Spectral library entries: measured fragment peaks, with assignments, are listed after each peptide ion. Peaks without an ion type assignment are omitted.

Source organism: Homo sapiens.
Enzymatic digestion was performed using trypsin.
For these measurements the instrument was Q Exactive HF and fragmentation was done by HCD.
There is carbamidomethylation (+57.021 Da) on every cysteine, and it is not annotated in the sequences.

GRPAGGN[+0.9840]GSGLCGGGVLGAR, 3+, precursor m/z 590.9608
#1 133.043|191 imm(C(cam))
#2 141.102|116 PA-CO internal
#3 143.118|87 GL-CO internal
#4 158.092|96 y1-NH3
#5 169.097|81 PA internal
#6 171.113|66 GL internal
#7 175.119|498 y1
#8 197.103|93 b2-NH3
#9 214.129|69 b2
#10 226.119|76 PAG internal
#11 258.145|64 SGL internal
#12 303.177|209 y3
#13 416.261|308 y4
#14 423.716|84 y9^2
#15 515.332|65 y5
#16 572.354|120 y6
#17 611.289|331 b7
#18 629.377|310 y7
#19 668.306|119 b8
#20 686.395|999 y8
#21 784.365|156 a10
#22 812.362|670 b10
#23 829.405|66 y9-NH3
#24 846.424|727 y9
#25 897.453|282 a11
#26 925.446|305 b11
How sure: good